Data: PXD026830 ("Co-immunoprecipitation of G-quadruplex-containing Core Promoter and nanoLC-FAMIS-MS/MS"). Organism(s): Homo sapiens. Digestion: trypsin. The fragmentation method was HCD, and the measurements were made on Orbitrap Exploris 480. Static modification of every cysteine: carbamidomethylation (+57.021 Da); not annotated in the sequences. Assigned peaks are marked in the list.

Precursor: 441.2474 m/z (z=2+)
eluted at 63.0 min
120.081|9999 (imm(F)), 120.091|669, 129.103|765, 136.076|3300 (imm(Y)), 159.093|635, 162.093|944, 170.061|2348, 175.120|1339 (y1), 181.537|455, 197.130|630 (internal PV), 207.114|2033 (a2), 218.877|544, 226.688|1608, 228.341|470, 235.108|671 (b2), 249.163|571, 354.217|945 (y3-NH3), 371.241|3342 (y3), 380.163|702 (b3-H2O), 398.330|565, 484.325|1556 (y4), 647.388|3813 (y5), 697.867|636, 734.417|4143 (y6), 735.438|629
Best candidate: FSYLPVR
ID confidence: 99%
Alternative assignments: none in contention
PTMs: none
Chemical formula: C43H64N10O10
Precursor mass error: -0.5 ppm
Share of listed intensity explained: 75%
Backbone bonds with an ion: 5 of 6
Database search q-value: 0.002
Cleavage: one end was not made by the enzyme